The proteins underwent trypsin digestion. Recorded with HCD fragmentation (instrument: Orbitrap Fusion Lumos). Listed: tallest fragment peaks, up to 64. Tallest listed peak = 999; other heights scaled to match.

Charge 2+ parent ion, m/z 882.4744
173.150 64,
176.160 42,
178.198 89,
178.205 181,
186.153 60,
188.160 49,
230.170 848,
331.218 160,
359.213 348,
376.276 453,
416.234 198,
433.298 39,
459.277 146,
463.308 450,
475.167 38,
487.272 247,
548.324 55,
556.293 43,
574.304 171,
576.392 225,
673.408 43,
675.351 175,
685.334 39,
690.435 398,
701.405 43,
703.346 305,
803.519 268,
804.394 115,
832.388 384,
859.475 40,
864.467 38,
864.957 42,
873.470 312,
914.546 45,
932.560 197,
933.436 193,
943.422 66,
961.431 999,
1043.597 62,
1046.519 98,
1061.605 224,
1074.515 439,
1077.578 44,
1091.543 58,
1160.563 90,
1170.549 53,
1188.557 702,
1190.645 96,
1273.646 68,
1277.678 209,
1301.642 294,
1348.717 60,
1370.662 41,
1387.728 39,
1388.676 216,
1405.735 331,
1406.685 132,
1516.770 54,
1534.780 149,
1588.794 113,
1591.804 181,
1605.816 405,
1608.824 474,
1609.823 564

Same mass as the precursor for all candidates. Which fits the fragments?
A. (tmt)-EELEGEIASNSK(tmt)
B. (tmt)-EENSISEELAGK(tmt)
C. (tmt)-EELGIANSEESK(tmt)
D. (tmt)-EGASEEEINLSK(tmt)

Final answer: D, (tmt)-EGASEEEINLSK(tmt). Matched ions (b and y): 6 for A, 5 for B, 6 for C and 22 for D.

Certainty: 99%
Peak assignments: 376.276 (y1), 463.308 (y2), 576.392 (y3), 690.435 (y4), 803.519 (y5), 932.560 (y6), 1061.605 (y7), 1190.645 (y8), 1277.678 (y9), 1348.717 (y10), 1405.735 (y11), 359.213 (b1), 416.234 (b2), 487.272 (b3), 574.304 (b4), 703.346 (b5), 832.388 (b6), 961.431 (b7), 1074.515 (b8), 1188.557 (b9), 1301.642 (b10), 1388.676 (b11), 673.408 (y4-NH3), 914.546 (y6-H2O), 1043.597 (y7-H2O), 1387.728 (y11-H2O), 556.293 (b4-H2O), 685.334 (b5-H2O), 943.422 (b7-H2O), 1170.549 (b9-H2O), 1370.662 (b11-H2O), 331.218 (a1), 459.277 (a3), 675.351 (a5), 804.394 (a6), 933.436 (a7), 1046.519 (a8), 1160.563 (a9), 1273.646 (a10), 873.470 (p-H2O^2+), 475.167 (internal SEEE), 230.170 (cleaved tag)